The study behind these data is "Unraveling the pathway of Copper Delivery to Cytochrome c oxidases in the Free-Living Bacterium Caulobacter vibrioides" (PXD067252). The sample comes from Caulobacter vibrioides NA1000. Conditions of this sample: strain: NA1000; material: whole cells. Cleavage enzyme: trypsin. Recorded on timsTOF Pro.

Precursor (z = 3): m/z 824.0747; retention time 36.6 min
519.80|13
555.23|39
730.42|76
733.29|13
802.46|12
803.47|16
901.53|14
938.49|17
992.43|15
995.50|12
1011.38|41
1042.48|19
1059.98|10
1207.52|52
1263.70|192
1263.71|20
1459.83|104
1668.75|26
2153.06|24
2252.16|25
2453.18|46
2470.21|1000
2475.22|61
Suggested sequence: SMVYDHYDPVPQHVADEVIKK (high, 99%)
Modified residues: none
Chemical formula: C111H168N28O34S
Precursor mass error: +1.0 ppm
Share of listed intensity explained: 88%
Bonds covered: 10 of 20
Protein match: Elongation factor G (fusA, B8H414)
Neutral mass: 2469.202 Da
Stretches of unproven order: S1-M2, D5-H6, Y7-D8, P9-V10, P11-Q12, A15-E17, V18-K21
Fragment annotation:
- precursor, 2470.21
- y11, 1263.70
- y13, 1459.83
- y13²⁺, 730.42
- b10, 1207.52
- b8, 1011.38
- b14, 1668.75
- y19, 2252.16
- y18, 2153.06
- b17²⁺, 992.43
- y8, 901.53
- b6, 733.29
- y9²⁺, 519.80
- y17²⁺, 995.50
- y7, 802.46